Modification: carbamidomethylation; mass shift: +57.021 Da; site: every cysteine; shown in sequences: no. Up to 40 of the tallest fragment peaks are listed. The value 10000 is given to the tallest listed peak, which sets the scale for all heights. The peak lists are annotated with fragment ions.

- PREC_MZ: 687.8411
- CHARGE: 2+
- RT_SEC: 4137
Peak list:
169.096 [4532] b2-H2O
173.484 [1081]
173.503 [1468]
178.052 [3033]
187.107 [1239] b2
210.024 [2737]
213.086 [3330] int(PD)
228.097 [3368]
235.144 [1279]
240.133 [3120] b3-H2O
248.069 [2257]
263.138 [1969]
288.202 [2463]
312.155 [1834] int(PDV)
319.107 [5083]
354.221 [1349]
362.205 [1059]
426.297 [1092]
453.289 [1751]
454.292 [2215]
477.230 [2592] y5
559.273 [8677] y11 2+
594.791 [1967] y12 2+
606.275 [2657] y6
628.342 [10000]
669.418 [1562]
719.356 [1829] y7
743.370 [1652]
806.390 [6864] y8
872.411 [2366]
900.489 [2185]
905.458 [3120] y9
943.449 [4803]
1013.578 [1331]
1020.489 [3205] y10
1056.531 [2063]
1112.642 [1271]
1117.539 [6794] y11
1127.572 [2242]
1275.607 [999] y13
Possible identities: {"VSAPDVSIEGSEGK": 0.99}
Molecular formula: C57H95N15O24; Calculated monoisotopic mass: 1373.6674 Da; Mass error: +0.2 ppm; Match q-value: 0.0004; Source protein: AHNAK nucleoprotein (Ahnak, E9Q616); Peptide ends: one end was not made by the enzyme

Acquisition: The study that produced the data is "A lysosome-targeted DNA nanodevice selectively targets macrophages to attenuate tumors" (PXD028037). Taxon: Mus musculus. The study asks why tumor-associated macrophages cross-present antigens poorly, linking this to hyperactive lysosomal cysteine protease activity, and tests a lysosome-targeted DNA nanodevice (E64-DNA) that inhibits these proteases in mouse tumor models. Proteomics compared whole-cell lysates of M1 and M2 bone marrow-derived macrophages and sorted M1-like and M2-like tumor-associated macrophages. The digestion used trypsin. Instrument used: Orbitrap Fusion Lumos. Fragmentation used: HCD.